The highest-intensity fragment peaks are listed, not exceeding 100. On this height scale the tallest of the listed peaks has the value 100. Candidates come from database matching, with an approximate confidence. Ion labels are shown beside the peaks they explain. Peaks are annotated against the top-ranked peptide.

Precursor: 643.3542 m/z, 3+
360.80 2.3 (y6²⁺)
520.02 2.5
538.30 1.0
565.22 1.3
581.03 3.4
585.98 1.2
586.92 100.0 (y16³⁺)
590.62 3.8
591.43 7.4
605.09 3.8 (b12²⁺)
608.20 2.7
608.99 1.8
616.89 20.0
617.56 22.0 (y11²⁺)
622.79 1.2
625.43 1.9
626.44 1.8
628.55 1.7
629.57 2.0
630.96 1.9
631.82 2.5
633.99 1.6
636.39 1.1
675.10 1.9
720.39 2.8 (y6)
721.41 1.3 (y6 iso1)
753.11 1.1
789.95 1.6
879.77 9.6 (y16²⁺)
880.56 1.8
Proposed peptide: GIPADKLPSITDPFVTTR, about even

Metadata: This one is from Eubacterium limosum. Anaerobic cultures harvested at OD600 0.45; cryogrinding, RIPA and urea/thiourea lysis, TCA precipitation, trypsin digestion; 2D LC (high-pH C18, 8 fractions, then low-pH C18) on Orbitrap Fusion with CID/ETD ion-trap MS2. Sample conditions: strain: ATCC 8486; material: cells; medium: defined medium with 50 mM proline betaine; treatment: growth substrate proline betaine. The sample was digested using trypsin. These spectra were measured on Orbitrap Fusion. MS2 resolution: low (0.5 m/z tolerance).